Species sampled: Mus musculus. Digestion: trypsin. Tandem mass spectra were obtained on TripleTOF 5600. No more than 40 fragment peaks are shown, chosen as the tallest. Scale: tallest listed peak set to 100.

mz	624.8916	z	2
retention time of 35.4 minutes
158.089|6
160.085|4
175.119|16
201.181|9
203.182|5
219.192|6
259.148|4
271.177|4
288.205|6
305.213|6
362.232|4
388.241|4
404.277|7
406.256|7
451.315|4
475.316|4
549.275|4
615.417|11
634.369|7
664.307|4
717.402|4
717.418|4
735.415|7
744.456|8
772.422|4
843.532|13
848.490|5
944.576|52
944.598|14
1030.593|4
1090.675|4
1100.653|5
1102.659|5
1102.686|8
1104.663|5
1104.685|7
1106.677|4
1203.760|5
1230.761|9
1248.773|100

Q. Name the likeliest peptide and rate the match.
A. [iTRAQ8plex]-TVETLLLR
Probability: 99%

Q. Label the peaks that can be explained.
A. 175.119 -> y1, 288.205 -> y2, 615.417 -> y5, 744.456 -> y6, 843.532 -> y7, 406.256 -> b1, 634.369 -> b3, 735.415 -> b4, 848.490 -> b5, 158.089 -> y1-NH3, 271.177 -> y2-NH3, 717.402 -> b4-H2O, 1248.773 -> parent, 305.213 -> cleaved tag

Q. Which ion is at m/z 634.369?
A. Ion: b3. m/z: 634.369. Corresponds to the first 3 residues (TVE), charge 1+.